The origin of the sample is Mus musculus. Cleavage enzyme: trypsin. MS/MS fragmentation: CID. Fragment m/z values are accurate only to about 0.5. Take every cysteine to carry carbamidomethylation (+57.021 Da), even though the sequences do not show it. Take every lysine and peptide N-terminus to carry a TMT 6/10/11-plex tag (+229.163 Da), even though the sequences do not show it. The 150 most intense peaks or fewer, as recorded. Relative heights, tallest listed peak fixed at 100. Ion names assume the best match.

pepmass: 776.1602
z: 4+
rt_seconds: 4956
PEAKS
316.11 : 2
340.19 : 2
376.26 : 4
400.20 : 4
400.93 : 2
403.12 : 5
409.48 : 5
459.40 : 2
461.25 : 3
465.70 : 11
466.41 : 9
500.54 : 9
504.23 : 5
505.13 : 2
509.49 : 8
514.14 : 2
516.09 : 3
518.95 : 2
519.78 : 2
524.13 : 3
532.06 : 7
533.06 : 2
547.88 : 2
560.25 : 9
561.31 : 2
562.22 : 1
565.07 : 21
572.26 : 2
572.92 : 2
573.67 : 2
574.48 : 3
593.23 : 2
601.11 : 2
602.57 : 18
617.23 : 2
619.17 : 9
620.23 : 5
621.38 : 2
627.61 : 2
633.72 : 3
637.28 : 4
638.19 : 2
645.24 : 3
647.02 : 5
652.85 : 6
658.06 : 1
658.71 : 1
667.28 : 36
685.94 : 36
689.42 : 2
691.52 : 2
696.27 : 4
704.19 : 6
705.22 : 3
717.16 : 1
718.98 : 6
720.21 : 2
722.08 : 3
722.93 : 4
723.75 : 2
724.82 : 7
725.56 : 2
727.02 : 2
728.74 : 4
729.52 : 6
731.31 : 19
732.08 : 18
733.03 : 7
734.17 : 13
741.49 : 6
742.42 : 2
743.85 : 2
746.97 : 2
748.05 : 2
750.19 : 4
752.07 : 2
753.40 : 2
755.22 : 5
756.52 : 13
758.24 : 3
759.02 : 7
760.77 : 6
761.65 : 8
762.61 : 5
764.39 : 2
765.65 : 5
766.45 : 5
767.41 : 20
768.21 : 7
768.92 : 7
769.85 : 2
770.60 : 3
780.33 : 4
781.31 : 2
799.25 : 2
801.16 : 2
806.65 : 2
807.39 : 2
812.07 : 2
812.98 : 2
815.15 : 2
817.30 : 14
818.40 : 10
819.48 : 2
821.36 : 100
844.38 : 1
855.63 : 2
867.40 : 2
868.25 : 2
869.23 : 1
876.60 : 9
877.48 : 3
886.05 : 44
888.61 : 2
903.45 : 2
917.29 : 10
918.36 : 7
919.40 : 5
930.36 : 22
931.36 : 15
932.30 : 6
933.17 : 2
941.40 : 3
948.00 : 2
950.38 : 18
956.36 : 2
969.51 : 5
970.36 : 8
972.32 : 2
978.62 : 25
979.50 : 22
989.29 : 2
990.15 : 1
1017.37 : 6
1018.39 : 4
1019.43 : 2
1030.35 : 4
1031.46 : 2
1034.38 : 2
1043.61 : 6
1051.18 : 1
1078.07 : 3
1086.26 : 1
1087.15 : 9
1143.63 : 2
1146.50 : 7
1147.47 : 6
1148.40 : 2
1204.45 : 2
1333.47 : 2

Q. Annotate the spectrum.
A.
504.23: y(2)
667.28: y(3)
780.33: y(4)
917.29: y(5)
821.36: y(12)++
950.38: y(14)++
978.62: y(15)++
560.25: b(3)
704.19: b(5)
817.30: b(6)
930.36: b(7)
465.70: b(7)++
1017.37: b(8)
1146.50: b(9)
731.31: b(12)++
876.60: y(13)-H2O++
505.13: y(2) M+1
561.31: b(3) M+1
705.22: b(5) M+1
781.31: y(4) M+1
918.36: y(5) M+1
931.36: b(7) M+1
1018.39: b(8) M+1
1147.47: b(9) M+1

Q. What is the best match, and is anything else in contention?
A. CAVGSILSEGEESPSPELIHLYQK
Match probability: 99%

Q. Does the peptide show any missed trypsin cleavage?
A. None were missed.